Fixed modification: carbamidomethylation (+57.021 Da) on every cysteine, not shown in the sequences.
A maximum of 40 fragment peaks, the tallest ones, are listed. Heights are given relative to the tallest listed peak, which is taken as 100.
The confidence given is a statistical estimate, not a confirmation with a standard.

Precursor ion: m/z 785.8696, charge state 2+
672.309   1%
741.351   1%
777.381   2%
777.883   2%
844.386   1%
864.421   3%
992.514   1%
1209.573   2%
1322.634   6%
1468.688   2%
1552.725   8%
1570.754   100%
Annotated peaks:
864.421  y8
992.514  y9 +K
1322.634  y12 +SNE
Proposed peptide: TFSNEKTNTADQSK, probability 60%

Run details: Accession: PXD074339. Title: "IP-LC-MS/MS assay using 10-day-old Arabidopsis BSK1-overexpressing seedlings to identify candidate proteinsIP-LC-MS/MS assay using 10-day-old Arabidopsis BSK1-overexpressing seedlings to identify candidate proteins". Material from Arabidopsis thaliana was analysed. Seedling proteins extracted in sucrose/Tris buffer, anti-GFP magnetic bead immunoprecipitation, DTT reduction, iodoacetamide alkylation, trypsin digestion; Easy-nLC 1200 coupled to timsTOF Pro LC-MS/MS. Sample conditions: material: seedlings; time: 10 days; extract: anti-GFP immunoprecipitation. Peptides were generated by digestion with trypsin. Spectra were recorded on timsTOF Pro using CID fragmentation.